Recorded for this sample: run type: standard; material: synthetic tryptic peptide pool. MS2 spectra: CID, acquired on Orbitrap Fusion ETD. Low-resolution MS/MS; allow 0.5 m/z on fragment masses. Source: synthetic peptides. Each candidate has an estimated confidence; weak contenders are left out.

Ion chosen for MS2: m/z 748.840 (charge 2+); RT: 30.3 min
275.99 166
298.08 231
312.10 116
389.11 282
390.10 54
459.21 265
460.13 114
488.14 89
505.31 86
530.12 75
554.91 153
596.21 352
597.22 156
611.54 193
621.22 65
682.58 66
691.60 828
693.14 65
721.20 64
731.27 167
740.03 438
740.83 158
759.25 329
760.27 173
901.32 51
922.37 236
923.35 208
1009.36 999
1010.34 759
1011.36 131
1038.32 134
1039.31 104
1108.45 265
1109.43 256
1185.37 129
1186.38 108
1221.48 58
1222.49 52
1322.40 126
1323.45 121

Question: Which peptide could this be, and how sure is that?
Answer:
* DC[Carbamidomethyl]LVSYYHFHR, probability 99%

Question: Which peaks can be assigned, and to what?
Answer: 1009.36 y7; 691.60 y10++; 1010.34 y7 isotope; 740.03 parent-H2O++; 596.21 y4; 759.25 y5; 389.11 b3; 1108.45 y8; 459.21 y3; 922.37 y6; 611.54 y9++; 760.27 y5 isotope; 275.99 b2; 597.22 y4 isotope; 554.91 y8++; 1038.32 b8; 1185.37 b9; 1322.40 b10; 1323.45 b10 isotope; 312.10 y2; 1186.38 b9 isotope; 1039.31 b8 isotope; 488.14 b4; 505.31 y7++; 721.20 b6-NH3; 1221.48 y9; 390.10 b3 isotope; 1222.49 y9 isotope; 901.32 b7

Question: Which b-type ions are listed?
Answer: b2, b3, b4, b7, b8, b9 and b10.

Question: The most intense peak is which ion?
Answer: The ion y7 gives the peak at m/z 1009.36; it corresponds to the last 7 residues (SYYHFHR), charge 1+.